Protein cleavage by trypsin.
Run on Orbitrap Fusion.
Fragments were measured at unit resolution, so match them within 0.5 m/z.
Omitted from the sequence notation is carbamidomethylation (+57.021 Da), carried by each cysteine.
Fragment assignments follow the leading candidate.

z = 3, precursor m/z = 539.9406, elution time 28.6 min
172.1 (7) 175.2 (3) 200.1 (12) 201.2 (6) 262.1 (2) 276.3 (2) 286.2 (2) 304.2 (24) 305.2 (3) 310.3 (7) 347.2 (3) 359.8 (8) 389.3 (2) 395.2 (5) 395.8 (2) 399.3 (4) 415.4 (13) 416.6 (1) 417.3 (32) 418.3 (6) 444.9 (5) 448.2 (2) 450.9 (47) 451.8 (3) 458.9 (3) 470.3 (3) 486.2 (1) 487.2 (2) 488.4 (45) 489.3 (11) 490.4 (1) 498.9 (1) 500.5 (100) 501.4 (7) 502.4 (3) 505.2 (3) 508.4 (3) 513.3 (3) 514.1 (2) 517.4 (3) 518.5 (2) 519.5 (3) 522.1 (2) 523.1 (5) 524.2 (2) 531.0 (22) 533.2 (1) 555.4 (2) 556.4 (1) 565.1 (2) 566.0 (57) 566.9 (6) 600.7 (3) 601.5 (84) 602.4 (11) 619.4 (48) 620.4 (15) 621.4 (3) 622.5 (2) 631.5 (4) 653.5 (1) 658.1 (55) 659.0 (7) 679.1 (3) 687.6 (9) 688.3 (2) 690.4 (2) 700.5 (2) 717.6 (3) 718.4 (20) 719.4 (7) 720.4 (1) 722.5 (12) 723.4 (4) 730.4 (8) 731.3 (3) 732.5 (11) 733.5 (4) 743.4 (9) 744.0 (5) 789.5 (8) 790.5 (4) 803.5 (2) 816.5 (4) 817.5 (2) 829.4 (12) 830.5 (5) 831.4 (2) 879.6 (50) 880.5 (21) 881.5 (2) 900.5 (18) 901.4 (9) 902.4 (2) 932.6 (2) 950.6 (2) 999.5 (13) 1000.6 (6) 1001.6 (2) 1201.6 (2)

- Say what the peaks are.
  175.2 = y1; 286.2 = y2-H2O; 304.2 = y2; 399.3 = y3-H2O; 415.4 = b8^2; 417.3 = y3; 418.3 = y3 M+1; 444.9 = y8^2; 450.9 = b9^2; 470.3 = y4-H2O; 488.4 = y4; 489.3 = y4 M+1; 500.5 = b10^2; 566.0 = b11^2; 601.5 = b12^2; 619.4 = y5; 620.4 = y5 M+1; 658.1 = b13^2; 700.5 = y6-H2O; 717.6 = y13^2; 718.4 = y6; 719.4 = y6 M+1; 722.5 = b14^2; 730.4 = b7; 731.3 = b7 M+1; 789.5 = y7; 790.5 = y7 M+1; 829.4 = b8; 830.5 = b8 M+1; 900.5 = b9; 901.4 = b9 M+1; 999.5 = b10; 1000.6 = b10 M+1; 1201.6 = b12

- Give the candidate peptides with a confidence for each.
  1. IAQECGAVAVMALER | 0.99

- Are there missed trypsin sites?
  It has none.

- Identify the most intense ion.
  m/z 500.5 corresponds to b10^2, i.e. the first 10 residues (IAQECGAVAV), charge 2+.